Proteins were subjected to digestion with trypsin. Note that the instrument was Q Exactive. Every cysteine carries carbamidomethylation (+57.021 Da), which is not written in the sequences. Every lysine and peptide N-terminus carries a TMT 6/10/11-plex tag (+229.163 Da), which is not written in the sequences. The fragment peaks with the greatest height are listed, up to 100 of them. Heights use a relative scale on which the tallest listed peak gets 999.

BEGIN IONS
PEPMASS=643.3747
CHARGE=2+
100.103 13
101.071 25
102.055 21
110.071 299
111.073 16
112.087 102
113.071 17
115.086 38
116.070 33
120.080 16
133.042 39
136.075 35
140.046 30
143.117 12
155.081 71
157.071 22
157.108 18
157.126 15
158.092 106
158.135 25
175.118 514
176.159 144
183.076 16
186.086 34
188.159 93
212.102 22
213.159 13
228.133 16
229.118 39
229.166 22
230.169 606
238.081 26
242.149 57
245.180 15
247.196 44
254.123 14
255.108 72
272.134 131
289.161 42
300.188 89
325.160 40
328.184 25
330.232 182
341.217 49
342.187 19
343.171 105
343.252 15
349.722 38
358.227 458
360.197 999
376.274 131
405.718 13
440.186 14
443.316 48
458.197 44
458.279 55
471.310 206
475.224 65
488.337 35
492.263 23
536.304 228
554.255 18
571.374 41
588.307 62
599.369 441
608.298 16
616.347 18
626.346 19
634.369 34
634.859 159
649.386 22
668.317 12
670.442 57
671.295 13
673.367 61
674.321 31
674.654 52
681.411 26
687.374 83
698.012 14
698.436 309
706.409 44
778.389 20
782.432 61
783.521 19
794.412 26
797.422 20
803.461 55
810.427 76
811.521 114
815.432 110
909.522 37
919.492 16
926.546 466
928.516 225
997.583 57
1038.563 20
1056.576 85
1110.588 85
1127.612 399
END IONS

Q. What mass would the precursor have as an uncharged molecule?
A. 1284.735 Da, calculated as (m/z − 1.00728) × 2.

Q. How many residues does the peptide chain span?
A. The peptide has 9 residues.

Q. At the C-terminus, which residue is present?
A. Residue: arginine (R).

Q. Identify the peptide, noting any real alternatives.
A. QLQVLDANR [0.99]

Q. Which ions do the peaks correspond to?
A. 360.197 (y_3) | 230.169 (whole tag) | 175.118 (y_1) | 926.546 (b_6) | 358.227 (b_1) | 599.369 (b_3) | 698.436 (b_4) | 928.516 (y_8) | 471.310 (b_2) | 330.232 (a_1) | 634.859 (precursor-NH3^2+) | 272.134 (y_2-NH3) | 811.521 (b_5) | 815.432 (y_7) | 158.092 (y_1-NH3) | 343.171 (y_3-NH3) | 112.087 (imm. R-NH3) | 687.374 (y_6) | 475.224 (y_4) | 588.307 (y_5) | 997.583 (b_7) | 670.442 (a_4) | 242.149 (int(LQ)) | 341.217 (int(LQV)) | 443.316 (a_2) | 458.197 (y_4-NH3) | 289.161 (y_2) | 571.374 (a_3) | 229.118 (int(LD)) | 909.522 (b_6-NH3) | 634.369 (precursor-H2O^2+) | 186.086 (int(AN)) | 681.411 (b_4-NH3) | 328.184 (int(VLD)) | 101.071 (imm. Q) | 797.422 (y_7-H2O) | 342.187 (y_3-H2O) | 783.521 (a_5) | 157.108 (y_1-H2O) | 228.133 (int(QV)) | 213.159 (int(VL))